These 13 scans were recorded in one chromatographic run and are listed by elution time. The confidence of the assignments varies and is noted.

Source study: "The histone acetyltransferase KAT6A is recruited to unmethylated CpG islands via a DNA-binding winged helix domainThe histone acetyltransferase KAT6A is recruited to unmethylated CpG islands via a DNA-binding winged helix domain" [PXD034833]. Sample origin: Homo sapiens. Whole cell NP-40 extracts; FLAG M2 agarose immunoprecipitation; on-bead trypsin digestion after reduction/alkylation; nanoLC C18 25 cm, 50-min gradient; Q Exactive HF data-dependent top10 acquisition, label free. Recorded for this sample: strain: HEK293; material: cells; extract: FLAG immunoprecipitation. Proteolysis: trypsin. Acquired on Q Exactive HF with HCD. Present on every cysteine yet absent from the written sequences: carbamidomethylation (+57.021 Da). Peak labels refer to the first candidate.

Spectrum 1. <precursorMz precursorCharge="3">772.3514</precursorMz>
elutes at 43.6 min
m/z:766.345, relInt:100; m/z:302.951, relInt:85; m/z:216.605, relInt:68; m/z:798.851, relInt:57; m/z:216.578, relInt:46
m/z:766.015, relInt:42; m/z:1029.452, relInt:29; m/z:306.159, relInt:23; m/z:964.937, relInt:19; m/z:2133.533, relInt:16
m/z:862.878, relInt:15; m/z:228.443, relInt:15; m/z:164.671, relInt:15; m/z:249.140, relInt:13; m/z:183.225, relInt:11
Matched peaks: 306.159 [y2 +MR] | 798.851 [y12^2] | 964.937 [y15^2 +GFK] | 1029.452 [y16^2 +E] | 766.015 [precursor-H2O^3] | 766.345 [precursor-NH3^3]
Peptide: QQEGFKPNYMENREQEMR selected as M+1 (low, 60%)

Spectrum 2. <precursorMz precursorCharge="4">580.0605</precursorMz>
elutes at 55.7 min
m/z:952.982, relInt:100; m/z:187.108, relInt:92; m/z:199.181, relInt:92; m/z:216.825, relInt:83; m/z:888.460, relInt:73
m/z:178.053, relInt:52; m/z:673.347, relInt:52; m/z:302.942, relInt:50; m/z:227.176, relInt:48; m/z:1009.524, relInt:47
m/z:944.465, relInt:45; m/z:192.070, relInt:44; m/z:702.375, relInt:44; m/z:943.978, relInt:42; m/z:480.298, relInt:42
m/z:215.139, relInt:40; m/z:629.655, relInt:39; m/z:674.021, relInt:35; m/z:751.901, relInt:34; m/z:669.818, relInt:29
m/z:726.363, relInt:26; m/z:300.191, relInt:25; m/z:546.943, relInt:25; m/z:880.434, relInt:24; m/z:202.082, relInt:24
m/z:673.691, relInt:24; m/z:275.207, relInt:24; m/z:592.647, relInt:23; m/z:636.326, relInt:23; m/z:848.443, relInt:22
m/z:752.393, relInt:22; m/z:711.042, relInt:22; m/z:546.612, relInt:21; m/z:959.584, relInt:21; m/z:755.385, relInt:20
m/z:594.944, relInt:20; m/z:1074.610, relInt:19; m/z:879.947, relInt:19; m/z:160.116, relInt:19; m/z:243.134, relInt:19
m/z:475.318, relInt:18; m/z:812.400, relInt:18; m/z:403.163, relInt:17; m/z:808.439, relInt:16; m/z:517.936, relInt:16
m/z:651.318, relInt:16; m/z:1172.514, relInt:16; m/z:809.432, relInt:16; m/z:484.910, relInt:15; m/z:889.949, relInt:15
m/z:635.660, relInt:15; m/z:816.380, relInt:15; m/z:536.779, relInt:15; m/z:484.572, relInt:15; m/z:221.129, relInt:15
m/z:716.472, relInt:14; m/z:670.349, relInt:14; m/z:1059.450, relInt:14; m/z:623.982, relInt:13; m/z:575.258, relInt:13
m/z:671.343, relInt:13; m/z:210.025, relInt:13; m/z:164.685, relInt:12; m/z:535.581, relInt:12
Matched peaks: 275.207 [y2 +KK] | 475.318 [y4 +SI] | 716.472 [y6 +QI] | 959.584 [y8 +DK] | 480.298 [y8^2] | 1074.610 [y9 +N[+0.9840]] | 751.901 [y12^2 +YHQ] | 808.439 [y13^2 +L] | 888.460 [y14^2 +C] | 592.647 [y14^3] | 952.982 [y15^2 +E] | 635.660 [y15^3] | 1009.524 [y16^2 +L] | 673.347 [y16^3] | 711.042 [y17^3 +I] | 187.108 [b2 +SV] | 300.191 [b3 +I] | 879.947 [y14-NH3^2] | 943.978 [y15-H2O^2] | 944.465 [y15-NH3^2] | 403.163 [int(LEC)]
Peptide: SVILECLYHQN[+0.9840]DKQISIKK (fairly high, 95%)
Molecular formula: C102H169N27O32S | Calculated mass: 2316.2148 Da | Protein: Histone acetyltransferase KAT6A (KAT6A, Q92794) | Residues: 697-715 | Protein's organism: Homo sapiens

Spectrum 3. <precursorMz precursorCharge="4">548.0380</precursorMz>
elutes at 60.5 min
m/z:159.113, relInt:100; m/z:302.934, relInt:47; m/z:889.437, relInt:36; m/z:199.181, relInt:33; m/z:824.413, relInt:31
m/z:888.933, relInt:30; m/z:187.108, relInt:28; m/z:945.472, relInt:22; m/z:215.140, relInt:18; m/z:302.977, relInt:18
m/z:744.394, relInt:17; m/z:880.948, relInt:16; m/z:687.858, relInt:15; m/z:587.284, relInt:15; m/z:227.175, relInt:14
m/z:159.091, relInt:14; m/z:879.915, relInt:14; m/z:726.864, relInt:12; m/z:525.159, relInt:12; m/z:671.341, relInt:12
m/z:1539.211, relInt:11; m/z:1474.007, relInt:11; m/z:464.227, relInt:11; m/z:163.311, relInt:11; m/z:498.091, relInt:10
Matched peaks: 687.858 [y11^2] | 744.394 [y12^2 +L] | 824.413 [y13^2 +C] | 888.933 [y14^2 +E] | 945.472 [y15^2 +L] | 187.108 [b2 +SV] | 159.113 [a2] | 199.181 [int(IL-CO)] | 227.175 [int(IL)] | 889.437 [y14^2 13C]
Peptide: SVILECLYHQN[+0.9840]DKQISIK (low, 40%) or SVILECLYHQNDKQ[+0.9840]ISIK (very low, 25%) or SVILECLYHQ[+0.9840]NDKQISIK (very low, 20%)
Protein: Histone acetyltransferase KAT6A (KAT6A, Q92794) | Residues: 697-714 | Protein's organism: Homo sapiens

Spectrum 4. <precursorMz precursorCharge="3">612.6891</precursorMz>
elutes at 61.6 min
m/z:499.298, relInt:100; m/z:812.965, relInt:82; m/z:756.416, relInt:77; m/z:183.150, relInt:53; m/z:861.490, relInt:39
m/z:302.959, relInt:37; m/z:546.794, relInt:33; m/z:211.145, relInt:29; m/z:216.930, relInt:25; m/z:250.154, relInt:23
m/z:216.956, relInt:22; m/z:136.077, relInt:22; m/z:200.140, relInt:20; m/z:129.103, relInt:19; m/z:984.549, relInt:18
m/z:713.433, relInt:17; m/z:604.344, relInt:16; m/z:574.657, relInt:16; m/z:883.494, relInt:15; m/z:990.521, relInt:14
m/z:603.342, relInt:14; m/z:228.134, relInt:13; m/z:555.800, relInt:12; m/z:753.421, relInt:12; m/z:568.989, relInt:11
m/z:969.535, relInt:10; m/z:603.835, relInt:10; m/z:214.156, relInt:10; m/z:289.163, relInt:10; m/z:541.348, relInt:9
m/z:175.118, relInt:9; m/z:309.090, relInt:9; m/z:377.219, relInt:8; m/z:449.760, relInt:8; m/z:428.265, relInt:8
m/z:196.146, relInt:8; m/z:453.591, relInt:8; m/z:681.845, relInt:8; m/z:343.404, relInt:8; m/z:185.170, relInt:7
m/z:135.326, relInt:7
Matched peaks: 175.118 [y1 +R] | 289.163 [y3 +GG] | 499.298 [y5 +PL] | 250.154 [y5^2] | 713.433 [y7 +TL] | 756.416 [y14^2] | 812.965 [y15^2 +L] | 861.490 [y16^2 +P] | 211.145 [b2 +LP] | 603.342 [b11-H2O^2] | 603.835 [b11-NH3^2] | 183.150 [a2] | 228.134 [int(LGG)] | 428.265 [int(LGTR)]
Peptide: LPLGTRLDQQTLPLGGR selected as M+1 (high, 99%)
Molecular formula: C80H139N25O24 | Calculated mass: 1834.0425 Da | Protein: RNA-binding protein 10 (RBM10, P98175) | Residues: 247-263 | Protein's organism: Homo sapiens

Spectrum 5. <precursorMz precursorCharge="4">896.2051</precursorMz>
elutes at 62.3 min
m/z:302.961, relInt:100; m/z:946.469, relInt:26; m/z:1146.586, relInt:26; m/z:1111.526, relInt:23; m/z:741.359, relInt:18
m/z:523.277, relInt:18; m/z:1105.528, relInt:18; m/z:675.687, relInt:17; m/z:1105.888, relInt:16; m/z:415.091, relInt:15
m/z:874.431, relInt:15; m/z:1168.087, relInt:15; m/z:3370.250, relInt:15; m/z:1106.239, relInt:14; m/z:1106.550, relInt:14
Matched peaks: 946.469 [y8] | 523.277 [y9^2 +V] | 1146.586 [y10 +T] | 1111.526 [b19^2] | 741.359 [b19^3] | 1168.087 [b20^2 +I]
Peptide: HKNMSVHLSPCFRDVQIGDIVTVGECRPLSK selected as M+2 (low, 60%)

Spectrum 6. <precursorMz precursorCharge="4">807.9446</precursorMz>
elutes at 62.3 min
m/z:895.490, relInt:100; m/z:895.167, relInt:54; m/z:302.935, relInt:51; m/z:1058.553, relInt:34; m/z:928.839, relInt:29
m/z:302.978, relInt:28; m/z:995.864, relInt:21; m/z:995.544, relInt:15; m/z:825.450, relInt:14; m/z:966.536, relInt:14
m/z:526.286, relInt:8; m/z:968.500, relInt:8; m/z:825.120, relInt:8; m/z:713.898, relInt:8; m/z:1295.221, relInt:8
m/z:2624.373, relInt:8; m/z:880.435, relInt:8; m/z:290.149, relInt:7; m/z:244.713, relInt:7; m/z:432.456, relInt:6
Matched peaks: 290.149 [y2 +DR] | 713.898 [y13^2] | 966.536 [y18^2] | 1058.553 [y20^2 +PS] | 825.120 [y24^3] | 895.167 [y26^3 +PI] | 928.839 [y27^3 +T] | 995.544 [y29^3 +SL] | 895.490 [y7-H2O] | 526.286 [b5-H2O] | 825.450 [y24^3 13C]
Peptide: ELSLTPITGAKPSATGYLGSVAAKRPLQEDR selected as M+2 (fairly high, 90%)
Molecular formula: C141H236N40O46 | Calculated mass: 3225.7357 Da | Protein: Protein Wiz (WIZ, O95785) | Residues: 1333-1363 | Protein's organism: Homo sapiens

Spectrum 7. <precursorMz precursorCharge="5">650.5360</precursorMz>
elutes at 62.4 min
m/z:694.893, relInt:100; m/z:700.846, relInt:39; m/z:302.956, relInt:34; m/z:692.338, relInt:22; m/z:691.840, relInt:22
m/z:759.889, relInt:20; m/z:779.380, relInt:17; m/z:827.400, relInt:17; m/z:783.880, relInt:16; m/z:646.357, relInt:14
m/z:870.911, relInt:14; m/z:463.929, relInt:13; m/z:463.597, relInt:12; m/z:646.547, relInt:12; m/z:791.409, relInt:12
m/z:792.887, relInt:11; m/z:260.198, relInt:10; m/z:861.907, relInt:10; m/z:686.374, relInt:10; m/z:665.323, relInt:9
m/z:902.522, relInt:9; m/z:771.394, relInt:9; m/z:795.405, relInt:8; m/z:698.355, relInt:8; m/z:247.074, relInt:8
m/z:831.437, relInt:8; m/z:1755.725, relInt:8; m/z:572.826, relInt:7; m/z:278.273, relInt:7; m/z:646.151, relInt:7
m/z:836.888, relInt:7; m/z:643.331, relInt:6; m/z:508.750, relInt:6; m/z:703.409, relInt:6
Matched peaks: 260.198 [y2 +LK] | 902.522 [y8] | 572.826 [y10^2 +NK] | 646.357 [y11^2 +F] | 694.893 [y12^2 +P] | 463.597 [y12^3] | 247.074 [b2 +MD] | 665.323 [b13^2] | 700.846 [b14^2 +A] | 792.887 [b16^2 +PS] | 686.374 [y12-NH3^2] | 691.840 [b14-H2O^2] | 692.338 [b14-NH3^2] | 783.880 [b16-H2O^2] | 827.400 [b17-H2O^2] | 870.911 [b18-H2O^2] | 463.929 [y12^3 13C]
Peptide: MDTTGKTVLHTGSAPSSSTPFNKEELSAILK selected as M+1 (fairly high, 90%)
Molecular formula: C140H231N37O49S | Calculated mass: 3246.6442 Da | Protein: Chromodomain-helicase-DNA-binding protein 1 (CHD1, O14646) | Residues: 940-970 | Protein's organism: Homo sapiens

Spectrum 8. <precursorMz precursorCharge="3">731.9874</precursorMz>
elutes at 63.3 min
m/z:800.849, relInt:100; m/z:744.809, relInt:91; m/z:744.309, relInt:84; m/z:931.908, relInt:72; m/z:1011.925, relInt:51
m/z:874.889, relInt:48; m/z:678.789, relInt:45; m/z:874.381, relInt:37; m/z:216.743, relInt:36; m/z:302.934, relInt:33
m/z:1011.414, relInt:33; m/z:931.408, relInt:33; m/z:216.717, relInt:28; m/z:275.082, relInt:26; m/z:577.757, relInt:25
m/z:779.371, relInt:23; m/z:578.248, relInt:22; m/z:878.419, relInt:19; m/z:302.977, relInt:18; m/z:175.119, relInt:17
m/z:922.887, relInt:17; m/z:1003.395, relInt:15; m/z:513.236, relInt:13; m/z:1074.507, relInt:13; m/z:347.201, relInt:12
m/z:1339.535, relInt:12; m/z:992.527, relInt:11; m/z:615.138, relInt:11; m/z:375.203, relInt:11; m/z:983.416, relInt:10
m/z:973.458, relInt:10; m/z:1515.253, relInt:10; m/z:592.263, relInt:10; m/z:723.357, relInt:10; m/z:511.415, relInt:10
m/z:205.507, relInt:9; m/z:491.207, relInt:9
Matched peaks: 175.119 [y1 +R] | 347.201 [y3 +TA] | 513.236 [y8^2] | 577.757 [y9^2 +E] | 678.789 [y11^2 +SD] | 744.309 [y12^2 +M] | 800.849 [y13^2 +L] | 874.381 [y14^2 +F] | 931.408 [y15^2 +N] | 1011.414 [y16^2 +C] | 592.263 [b5] | 878.419 [y7-H2O] | 1339.535 [y11-NH3] | 922.887 [y15-NH3^2] | 275.082 [int(CN)] | 375.203 [int(NFL)] | 744.809 [y12^2 13C] | 874.889 [y14^2 13C] | 931.908 [y15^2 13C]
Peptide: GLCNFLMSDEEYDDRTAR selected as M+2 (high, 99%)
Molecular formula: C90H138N26O34S2 | Calculated mass: 2190.9310 Da | Protein: General transcription factor 3C polypeptide 4 (GTF3C4, Q9UKN8) | Residues: 711-728 | Protein's organism: Homo sapiens

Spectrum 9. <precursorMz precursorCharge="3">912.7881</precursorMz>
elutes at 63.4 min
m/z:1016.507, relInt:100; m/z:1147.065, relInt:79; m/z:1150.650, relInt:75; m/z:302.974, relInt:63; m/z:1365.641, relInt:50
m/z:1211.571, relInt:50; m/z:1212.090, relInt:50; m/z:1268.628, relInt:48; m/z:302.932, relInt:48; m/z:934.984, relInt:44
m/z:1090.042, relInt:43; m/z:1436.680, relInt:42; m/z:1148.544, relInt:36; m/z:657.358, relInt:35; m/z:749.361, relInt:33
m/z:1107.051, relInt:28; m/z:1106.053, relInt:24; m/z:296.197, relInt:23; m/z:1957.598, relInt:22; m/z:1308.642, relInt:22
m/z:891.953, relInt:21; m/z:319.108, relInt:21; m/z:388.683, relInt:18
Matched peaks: 934.984 [y15^2] | 1016.507 [y16^2 +Y] | 1090.042 [y17^2 +F] | 1147.065 [y18^2 +N] | 296.197 [b3-H2O]
Peptide: VTLENFYSNLIAQHEEREMRQK selected as M+1 (low, 45%) or VTLEN[+0.9840]FYSNLIAQHEEREMRQK (very low, 15%)

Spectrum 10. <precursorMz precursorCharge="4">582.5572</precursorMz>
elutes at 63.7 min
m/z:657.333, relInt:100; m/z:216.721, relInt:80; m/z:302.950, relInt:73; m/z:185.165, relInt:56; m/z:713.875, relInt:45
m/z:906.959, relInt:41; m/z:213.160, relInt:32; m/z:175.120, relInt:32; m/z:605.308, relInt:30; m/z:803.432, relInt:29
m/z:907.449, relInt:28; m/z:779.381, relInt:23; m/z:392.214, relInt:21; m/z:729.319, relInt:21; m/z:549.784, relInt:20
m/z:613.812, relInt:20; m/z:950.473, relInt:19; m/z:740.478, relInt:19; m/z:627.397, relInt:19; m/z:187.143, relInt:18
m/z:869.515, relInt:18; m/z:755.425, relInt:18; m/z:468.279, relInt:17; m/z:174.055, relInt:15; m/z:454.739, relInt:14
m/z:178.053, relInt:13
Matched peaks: 175.120 [y1 +R] | 468.279 [y3 +RH] | 392.214 [y6^2 +LSD] | 549.784 [y9^2 +SLD] | 613.812 [y10^2 +Q] | 657.333 [y11^2 +S] | 713.875 [y12^2 +L] | 906.959 [y16^2] | 950.473 [y17^2 +S] | 213.160 [b2 +LV] | 605.308 [y10-NH3^2] | 185.165 [a2]
Peptide: LVAAASPSAMLSQSLDLSDRHR selected as M+2 (high, 99%)
Molecular formula: C97H165N31O33S | Calculated mass: 2324.1907 Da | Protein: Unconventional myosin-IXb (MYO9B, Q13459) | Residues: 1318-1339 | Protein's organism: Homo sapiens

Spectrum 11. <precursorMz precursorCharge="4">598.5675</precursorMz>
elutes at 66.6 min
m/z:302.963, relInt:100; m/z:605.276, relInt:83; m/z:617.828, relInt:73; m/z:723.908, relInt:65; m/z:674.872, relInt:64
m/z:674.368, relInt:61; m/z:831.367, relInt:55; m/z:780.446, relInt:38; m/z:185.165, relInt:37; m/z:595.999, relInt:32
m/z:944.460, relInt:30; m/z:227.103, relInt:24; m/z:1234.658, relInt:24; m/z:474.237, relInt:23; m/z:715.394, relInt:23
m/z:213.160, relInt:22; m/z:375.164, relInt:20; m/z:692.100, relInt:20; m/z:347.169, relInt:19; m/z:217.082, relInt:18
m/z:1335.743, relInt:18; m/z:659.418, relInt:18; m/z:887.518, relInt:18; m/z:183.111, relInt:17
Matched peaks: 659.418 [y5] | 887.518 [y7 +DI] | 1234.658 [y10 +SEM] | 617.828 [y10^2] | 674.368 [y11^2 +I] | 723.908 [y12^2 +V] | 780.446 [y13^2 +I] | 595.999 [y15^3 +PE] | 605.276 [b6] | 831.367 [b8 +PE] | 944.460 [b9 +I] | 715.394 [y12-NH3^2] | 185.165 [int(IV-CO)] | 213.160 [int(IV)] | 217.082 [int(SE)] | 227.103 [int(PE)] | 375.164 [int(PGGY)] | 474.237 [int(PGGYV)] | 674.872 [y11^2 13C]
Peptide: MPGGYVPEIVISEMDIKQQKK selected as M+1 (fairly high, 90%)
Molecular formula: C106H176N26O32S2 | Calculated mass: 2389.2385 Da | Protein: UDP-N-acetylglucosamine transferase subunit ALG13 (ALG13, Q9NP73) | Residues: 568-588 | Protein's organism: Homo sapiens

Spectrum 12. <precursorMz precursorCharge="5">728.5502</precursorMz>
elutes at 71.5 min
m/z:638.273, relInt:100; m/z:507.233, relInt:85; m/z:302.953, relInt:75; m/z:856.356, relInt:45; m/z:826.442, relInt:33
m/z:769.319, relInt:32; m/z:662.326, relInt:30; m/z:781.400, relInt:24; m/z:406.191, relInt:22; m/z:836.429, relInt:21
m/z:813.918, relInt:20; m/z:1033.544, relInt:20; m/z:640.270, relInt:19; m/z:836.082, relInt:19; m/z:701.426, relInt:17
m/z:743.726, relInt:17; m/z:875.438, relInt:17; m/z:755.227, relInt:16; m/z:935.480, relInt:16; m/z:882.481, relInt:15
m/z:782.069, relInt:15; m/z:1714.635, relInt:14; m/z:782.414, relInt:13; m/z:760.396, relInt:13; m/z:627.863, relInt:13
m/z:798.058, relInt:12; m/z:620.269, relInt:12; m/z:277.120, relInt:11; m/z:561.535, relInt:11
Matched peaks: 406.191 [y3 +CAR] | 507.233 [y4 +T] | 638.273 [y5 +M] | 769.319 [y6 +M] | 856.356 [y7 +S] | 813.918 [b14^2] | 935.480 [b16^2 +KD] | 1033.544 [b18^2 +PV] | 743.726 [b19^3 +Y] | 781.400 [b20^3 +L] | 620.269 [y5-H2O] | 277.120 [int(FE)]
Peptide: SYTPKPNPVIREEDKDPVYLYFESMMTCAR selected as M+2 (fairly high, 90%)
Molecular formula: C161H246N40O50S3 | Calculated mass: 3635.7099 Da | Protein: MAX gene-associated protein (MGA, Q8IWI9) | Residues: 1211-1240 | Protein's organism: Homo sapiens

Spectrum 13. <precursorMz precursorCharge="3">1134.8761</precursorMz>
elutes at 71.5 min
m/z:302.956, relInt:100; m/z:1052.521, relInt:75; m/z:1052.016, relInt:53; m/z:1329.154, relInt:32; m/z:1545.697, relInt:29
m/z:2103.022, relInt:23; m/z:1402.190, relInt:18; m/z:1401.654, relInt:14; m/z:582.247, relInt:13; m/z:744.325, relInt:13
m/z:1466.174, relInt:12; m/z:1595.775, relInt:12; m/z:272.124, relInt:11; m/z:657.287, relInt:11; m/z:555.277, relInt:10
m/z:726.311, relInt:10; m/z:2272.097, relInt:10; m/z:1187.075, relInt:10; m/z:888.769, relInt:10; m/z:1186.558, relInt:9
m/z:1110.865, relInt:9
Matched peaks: 1595.775 [y14] | 2103.022 [y19] | 1052.016 [y19^2] | 1329.154 [y25^2] | 272.124 [b3 +AEA] | 657.287 [b8] | 744.325 [b9 +S] | 582.247 [b7-H2O] | 726.311 [b9-H2O] | 555.277 [int(PTSTPA)] | 1052.521 [y19^2 13C]
Peptide: AEAEAGAGSPTSTPAPPEALSSEMSELSARLEEK selected as M+2 (low, 60%)